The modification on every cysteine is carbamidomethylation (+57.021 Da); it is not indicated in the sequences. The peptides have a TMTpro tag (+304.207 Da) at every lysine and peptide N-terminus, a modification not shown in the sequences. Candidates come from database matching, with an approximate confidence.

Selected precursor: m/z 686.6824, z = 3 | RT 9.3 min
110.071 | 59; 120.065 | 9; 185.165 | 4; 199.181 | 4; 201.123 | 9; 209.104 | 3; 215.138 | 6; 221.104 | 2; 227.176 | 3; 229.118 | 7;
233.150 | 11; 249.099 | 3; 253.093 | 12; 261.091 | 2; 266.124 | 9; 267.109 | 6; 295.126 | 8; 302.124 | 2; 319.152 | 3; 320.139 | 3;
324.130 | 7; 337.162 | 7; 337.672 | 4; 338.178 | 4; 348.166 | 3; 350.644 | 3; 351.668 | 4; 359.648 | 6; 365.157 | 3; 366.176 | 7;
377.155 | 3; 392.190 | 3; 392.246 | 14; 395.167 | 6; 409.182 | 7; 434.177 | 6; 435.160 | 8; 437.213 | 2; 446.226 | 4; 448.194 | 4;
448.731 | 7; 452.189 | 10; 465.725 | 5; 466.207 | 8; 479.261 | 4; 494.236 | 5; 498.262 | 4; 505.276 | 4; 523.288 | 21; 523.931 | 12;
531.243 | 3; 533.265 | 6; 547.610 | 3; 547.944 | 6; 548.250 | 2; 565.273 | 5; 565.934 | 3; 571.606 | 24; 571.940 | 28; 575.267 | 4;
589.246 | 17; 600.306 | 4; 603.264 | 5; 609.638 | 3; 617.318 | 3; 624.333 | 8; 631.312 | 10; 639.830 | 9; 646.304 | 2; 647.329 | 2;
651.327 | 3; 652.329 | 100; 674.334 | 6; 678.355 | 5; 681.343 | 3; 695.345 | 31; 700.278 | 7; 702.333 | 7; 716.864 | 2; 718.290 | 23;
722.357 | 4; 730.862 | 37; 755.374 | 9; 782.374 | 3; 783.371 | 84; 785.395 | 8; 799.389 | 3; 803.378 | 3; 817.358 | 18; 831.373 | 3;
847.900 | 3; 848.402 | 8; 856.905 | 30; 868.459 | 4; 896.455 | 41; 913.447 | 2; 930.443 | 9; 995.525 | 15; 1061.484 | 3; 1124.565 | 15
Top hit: SMEMLVEHQAHDILT, 0.99
Molecular formula: C82[13C]7H145N21[15N]2O28S2; Calculated monoisotopic mass: 2057.0246 Da; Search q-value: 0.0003; Source protein: 26S proteasome non-ATPase regulatory subunit 13 (PSMD13, Q9UNM6); Position in protein: 362-376; Residues the ladder does not order: none
Peak assignments: imm H (110.071) | y1 (120.065) | int. IL-CO (199.181) | int. VE-CO (201.123) | int. AH (209.104) | y2-H2O (215.138) | int. IL (227.176) | int. VE (229.118) | y2 (233.150) | int. EH-H2O (249.099) | int. HD (253.093) | int. ME (261.091) | int. HQ (266.124) | int. EH (267.109) | int. AHD (324.130) | int. HQA (337.162) | int. VEH-H2O (348.166) | int. VEH (366.176) | int. EHQ-H2O (377.155) | b1 (392.246) | int. EHQ (395.167) | int. AHDI (437.213) | int. QAHD (452.189) | int. EHQA (466.207) | int. LVEH (479.261) | int. VEHQ (494.236) | b2-H2O (505.276) | b2 (523.288) | a3 (624.333) | b8++ (631.312) | b3 (652.329) | b9++ (695.345) | b10-NH3++ (722.357) | b10++ (730.862) | a4 (755.374) | b4 (783.371) | b11++ (799.389) | b12-H2O++ (847.900) | b12-NH3++ (848.402) | b12++ (856.905) | a5 (868.459) | b5 (896.455) | b13++ (913.447) | b6 (995.525) | b7 (1124.565)

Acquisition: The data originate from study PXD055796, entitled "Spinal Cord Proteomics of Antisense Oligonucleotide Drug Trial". The sample is from Homo sapiens. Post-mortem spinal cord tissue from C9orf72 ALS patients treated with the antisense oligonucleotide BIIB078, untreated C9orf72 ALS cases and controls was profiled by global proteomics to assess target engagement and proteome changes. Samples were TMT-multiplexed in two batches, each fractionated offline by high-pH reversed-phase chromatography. The proteins had been digested by trypsin. Instrument: Orbitrap Astral (fragmentation by HCD).